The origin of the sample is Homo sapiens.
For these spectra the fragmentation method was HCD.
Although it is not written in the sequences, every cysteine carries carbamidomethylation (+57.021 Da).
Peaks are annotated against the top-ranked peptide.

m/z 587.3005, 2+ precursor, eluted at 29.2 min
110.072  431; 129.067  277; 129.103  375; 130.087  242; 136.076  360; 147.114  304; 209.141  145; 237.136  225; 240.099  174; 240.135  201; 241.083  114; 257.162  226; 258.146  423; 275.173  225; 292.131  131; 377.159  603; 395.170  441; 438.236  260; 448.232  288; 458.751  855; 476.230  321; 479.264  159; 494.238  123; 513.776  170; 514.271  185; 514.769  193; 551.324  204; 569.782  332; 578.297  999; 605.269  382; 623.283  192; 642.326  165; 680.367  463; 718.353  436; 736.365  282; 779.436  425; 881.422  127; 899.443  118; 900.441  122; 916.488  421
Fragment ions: 110.072 -> imm. H; 129.103 -> y1-H2O; 130.087 -> y1-NH3; 136.076 -> imm. Y; 147.114 -> y1; 209.141 -> internal HV-CO; 237.136 -> internal HV; 240.099 -> b2-H2O; 241.083 -> b2-NH3; 257.162 -> y2-H2O; 258.146 -> y2-NH3; 275.173 -> y2; 292.131 -> internal YQ; 377.159 -> b3-H2O; 395.170 -> b3; 438.236 -> y3; 458.751 -> y7^2+; 476.230 -> b4-H2O; 479.264 -> internal HVEL; 494.238 -> b4; 513.776 -> y8-H2O^2+; 514.271 -> y8-NH3^2+; 514.769 -> y8-NH3^2+ M+1; 551.324 -> y4; 578.297 -> parent-H2O^2+; 605.269 -> b5-H2O; 623.283 -> b5; 680.367 -> y5; 718.353 -> b6-H2O; 736.365 -> b6; 779.436 -> y6; 881.422 -> b7-H2O; 899.443 -> b7; 900.441 -> b7 M+1; 916.488 -> y7
Call: EQHVELYQK, probability 99%
Molecular formula: C52H80N14O17; Calculated mass: 1172.5826 Da; Mass error: +3.3 ppm; Bond coverage: 7 of 8; Protein match: Transforming growth factor beta-1 proprotein (TGFB1, P01137); Residues the ladder does not order: E1-Q2